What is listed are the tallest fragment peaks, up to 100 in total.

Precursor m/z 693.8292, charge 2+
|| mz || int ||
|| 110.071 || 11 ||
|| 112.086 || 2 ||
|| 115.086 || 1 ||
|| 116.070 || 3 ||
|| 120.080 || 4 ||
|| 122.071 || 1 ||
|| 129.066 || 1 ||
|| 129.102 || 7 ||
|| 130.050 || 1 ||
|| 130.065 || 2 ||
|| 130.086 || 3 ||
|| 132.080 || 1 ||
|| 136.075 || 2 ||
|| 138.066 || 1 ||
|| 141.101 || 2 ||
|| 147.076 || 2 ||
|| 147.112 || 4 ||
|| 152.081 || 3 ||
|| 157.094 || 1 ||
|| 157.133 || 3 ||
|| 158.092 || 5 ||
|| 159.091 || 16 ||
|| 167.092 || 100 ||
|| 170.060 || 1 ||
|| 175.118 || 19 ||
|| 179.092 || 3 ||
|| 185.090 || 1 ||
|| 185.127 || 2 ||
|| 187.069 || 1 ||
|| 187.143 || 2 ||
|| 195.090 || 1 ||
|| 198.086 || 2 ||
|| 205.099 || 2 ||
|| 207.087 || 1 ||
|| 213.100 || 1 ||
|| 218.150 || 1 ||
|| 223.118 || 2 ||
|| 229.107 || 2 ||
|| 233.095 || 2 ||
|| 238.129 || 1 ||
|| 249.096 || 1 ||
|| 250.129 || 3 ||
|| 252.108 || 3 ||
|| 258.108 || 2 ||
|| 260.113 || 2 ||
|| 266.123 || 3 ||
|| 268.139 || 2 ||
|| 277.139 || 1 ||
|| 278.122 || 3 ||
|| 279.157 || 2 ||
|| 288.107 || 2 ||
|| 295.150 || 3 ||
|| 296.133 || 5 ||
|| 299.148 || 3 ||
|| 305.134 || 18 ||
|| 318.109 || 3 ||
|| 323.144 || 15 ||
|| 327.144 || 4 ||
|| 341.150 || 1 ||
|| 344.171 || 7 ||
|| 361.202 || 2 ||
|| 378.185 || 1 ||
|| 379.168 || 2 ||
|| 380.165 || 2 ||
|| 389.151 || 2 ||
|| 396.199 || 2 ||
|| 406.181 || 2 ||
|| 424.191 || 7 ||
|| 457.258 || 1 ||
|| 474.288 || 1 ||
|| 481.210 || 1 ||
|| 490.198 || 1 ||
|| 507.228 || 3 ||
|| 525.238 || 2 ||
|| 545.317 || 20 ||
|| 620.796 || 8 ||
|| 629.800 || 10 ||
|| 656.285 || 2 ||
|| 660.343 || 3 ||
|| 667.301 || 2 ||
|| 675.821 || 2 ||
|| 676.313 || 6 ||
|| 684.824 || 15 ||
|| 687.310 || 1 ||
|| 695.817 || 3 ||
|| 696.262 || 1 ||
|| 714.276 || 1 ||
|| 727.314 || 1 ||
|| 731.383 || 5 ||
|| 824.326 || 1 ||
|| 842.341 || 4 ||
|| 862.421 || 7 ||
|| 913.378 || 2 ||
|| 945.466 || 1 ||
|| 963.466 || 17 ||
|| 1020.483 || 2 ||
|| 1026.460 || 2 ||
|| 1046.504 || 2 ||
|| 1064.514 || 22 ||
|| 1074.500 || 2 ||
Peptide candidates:
* GAH(+57.02)TTMADALWR: 0.90
Modified residues: carbamidomethylation on H3
Molecular formula: C59H91N19O18S
Calculated monoisotopic mass: 1385.6510 Da
Mass error: -5.2 ppm
Backbone bonds with an ion: 10 of 11
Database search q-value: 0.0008
From protein: Protein polybromo-1 (PBRM1, Q86U86)
Location: 1657-1668
Precursor neutral mass: 1385.644 Da
Peak annotations: imm H 110.071, imm R-NH3 112.086, b2 129.066, AL-CO internal 157.133, y1-NH3 158.092, imm W 159.091, y1 175.118, AL internal 185.127, AD internal 187.069, TM-CO internal 205.099, TM internal 233.095, AH(+57.02)-CO internal 238.129, ADA internal 258.108, AH(+57.02) internal 266.123, H(+57.02)T-CO internal 268.139, H(+57.02)T-H2O internal 278.122, a3 295.150, H(+57.02)T internal 296.133, b3-H2O 305.134, MAD internal 318.109, b3 323.144, y2-NH3 344.171, a4 396.199, b4-H2O 406.181, b4 424.191, y3-NH3 457.258, b5-H2O 507.228, b5 525.238, y4 545.317, y10-H2O 2+ 620.796, y10 2+ 629.800, b6 656.285, y5 660.343, parent-H2O 2+ 684.824, b7 727.314, y6 731.383, b8-H2O 824.326, b8 842.341, y7 862.421, b9 913.378, y8 963.466, b10 1026.460, y9-H2O 1046.504, y9 1064.514

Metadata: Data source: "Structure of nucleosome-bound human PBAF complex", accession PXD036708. The origin of the sample is Homo sapiens. The sample: strain: Expi293F; material: purified recombinant PBAF complex bound to acetylated nucleosome; treatment: DSS cross-linking with ADP-BeF3. Enzymatic digestion was performed using trypsin. The peptide ions were fragmented by HCD; the mass spectrometer was Q Exactive.